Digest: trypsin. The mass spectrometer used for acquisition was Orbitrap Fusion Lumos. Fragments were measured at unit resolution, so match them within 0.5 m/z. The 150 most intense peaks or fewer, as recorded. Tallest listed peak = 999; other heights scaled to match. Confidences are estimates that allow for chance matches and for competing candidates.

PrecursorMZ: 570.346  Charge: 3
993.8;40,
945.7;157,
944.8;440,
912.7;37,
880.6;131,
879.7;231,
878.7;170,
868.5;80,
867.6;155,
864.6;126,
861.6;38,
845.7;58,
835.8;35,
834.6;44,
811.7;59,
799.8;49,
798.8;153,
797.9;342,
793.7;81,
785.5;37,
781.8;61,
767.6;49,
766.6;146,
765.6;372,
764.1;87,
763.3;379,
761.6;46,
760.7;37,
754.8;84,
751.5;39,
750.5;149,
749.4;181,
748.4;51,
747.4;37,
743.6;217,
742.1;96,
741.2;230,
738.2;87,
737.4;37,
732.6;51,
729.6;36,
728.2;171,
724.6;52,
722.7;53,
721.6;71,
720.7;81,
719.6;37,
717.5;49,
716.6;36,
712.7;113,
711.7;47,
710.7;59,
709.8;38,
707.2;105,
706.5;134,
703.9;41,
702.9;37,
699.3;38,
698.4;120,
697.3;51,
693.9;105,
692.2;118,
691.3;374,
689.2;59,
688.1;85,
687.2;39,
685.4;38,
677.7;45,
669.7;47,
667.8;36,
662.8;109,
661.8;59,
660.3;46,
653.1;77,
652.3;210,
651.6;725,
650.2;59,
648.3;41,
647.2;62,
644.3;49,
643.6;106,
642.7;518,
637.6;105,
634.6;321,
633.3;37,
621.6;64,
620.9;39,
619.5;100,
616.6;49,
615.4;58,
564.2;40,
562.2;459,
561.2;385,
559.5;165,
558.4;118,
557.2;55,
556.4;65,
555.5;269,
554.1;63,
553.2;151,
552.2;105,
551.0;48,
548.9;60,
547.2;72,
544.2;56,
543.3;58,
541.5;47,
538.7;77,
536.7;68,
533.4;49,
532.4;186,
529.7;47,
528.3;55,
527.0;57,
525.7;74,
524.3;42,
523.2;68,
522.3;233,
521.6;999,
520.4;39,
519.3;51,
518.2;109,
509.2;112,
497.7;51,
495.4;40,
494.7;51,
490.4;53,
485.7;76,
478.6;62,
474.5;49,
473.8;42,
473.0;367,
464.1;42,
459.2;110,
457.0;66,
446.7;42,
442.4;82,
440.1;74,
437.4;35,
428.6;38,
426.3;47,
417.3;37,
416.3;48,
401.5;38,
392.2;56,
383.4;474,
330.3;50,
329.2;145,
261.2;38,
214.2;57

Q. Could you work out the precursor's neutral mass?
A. Neutral mass: 1708.016 Da; formula: (m/z − 1.00728) × 3.

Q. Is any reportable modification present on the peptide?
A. None.

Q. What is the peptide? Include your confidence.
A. LALQPQHGVPLLLGRP (prob. 99%)

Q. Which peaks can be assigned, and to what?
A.
329.2 y3+
383.4 y7++
426.3 b4+
442.4 y4+
473.0 b9++
521.6 b10++
555.5 y5+
556.4 y5+ isotope
634.6 b12++
642.7 y12++
651.6 b6+
691.3 b13++
706.5 y13++
763.3 y14++
765.6 y7+
766.6 y7+ isotope
797.9 b15++
845.7 b8+
864.6 y8+
944.8 b9+
945.7 b9+ isotope

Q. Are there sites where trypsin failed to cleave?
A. No site was missed.

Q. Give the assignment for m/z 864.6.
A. The ion y8+ accounts for m/z 864.6: the last 8 residues (VPLLLGRP), charge 1+.

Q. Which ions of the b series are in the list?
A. b4, b6, b8, b9, b10, b12, b13 and b15.